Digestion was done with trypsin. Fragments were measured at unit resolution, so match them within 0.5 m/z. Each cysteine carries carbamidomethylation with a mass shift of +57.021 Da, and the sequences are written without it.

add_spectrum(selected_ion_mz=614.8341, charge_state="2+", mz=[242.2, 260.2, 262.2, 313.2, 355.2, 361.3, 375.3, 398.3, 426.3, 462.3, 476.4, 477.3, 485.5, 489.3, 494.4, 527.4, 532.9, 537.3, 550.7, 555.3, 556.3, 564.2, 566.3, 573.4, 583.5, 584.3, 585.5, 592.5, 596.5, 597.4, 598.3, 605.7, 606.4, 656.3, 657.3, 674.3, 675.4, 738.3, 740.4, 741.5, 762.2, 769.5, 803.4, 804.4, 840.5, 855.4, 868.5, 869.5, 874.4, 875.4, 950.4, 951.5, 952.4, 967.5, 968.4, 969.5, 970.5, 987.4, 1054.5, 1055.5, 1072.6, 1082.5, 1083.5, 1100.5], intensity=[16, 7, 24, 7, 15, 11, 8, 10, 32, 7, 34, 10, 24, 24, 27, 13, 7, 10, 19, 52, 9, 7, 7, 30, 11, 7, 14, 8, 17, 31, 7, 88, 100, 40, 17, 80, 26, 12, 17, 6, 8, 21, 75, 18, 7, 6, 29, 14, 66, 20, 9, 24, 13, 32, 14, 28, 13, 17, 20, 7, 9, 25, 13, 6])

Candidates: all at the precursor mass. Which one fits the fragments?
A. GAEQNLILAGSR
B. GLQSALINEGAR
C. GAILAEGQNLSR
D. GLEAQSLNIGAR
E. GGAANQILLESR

GAILAEGQNLSR, candidate C.

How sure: 0.99
Peak annotations:
262.2: y2
375.3: y3
489.3: y4
674.3: y6
803.4: y7
874.4: y8
987.4: y9
494.4: y9++
1100.5: y10
550.7: y10++
242.2: b3
355.2: b4
426.3: b5
555.3: b6
740.4: b8
967.5: b10
1054.5: b11
969.5: y9-H2O
1082.5: y10-H2O
537.3: b6-H2O
950.4: b10-NH3
398.3: a5
605.7: precursor-H2O++
556.3: b6 iso1
675.4: y6 iso1
741.5: b8 iso1
804.4: y7 iso1
875.4: y8 iso1
968.4: b10 iso1
1055.5: b11 iso1